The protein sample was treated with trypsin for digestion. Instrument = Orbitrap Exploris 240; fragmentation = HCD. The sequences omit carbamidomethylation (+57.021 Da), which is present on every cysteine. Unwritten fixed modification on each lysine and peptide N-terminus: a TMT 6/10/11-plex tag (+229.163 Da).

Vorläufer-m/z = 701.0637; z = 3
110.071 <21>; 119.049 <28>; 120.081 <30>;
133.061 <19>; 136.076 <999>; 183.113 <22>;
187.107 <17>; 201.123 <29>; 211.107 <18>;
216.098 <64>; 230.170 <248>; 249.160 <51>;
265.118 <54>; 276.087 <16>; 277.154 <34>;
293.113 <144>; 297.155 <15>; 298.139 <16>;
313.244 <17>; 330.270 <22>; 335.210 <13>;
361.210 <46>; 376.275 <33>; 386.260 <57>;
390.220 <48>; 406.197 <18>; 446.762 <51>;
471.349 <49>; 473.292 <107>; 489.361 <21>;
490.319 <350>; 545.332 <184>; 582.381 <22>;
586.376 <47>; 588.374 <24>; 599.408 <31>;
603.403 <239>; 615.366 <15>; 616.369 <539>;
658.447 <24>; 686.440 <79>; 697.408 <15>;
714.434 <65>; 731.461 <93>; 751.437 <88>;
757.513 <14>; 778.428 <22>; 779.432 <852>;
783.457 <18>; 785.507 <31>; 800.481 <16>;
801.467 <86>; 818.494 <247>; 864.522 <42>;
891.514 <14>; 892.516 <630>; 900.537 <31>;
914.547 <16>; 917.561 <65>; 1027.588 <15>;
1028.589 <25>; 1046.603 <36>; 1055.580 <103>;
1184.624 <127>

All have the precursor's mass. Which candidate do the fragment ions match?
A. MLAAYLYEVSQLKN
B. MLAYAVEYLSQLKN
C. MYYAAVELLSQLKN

A, MLAAYLYEVSQLKN.

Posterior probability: 99%
Fragment matches:
imm Y 136.076
b5 779.432
b6 892.516
b4 616.369
y2 490.319
whole tag 230.170
y5 818.494
y3 603.403
b3 545.332
int(YE) 293.113
b8 1184.624
y2-NH3 473.292
b7 1055.580
y4 731.461
a5 751.437
y5-NH3 801.467
int(SQLK) 686.440
y4-NH3 714.434
y6 917.561
int(SQ) 216.098
int(YE-CO) 265.118
int(YL-CO) 249.160
int(LK) 471.349
y3-NH3 586.376
b1 361.210
a6 864.522
y7 1046.603
int(YL) 277.154
y6-NH3 900.537
int(QLK) 599.408
y7-H2O 1028.589
a4 588.374
y1 133.061
int(LYE) 406.197
int(VS) 187.107
y5-H2O 800.481
a7 1027.588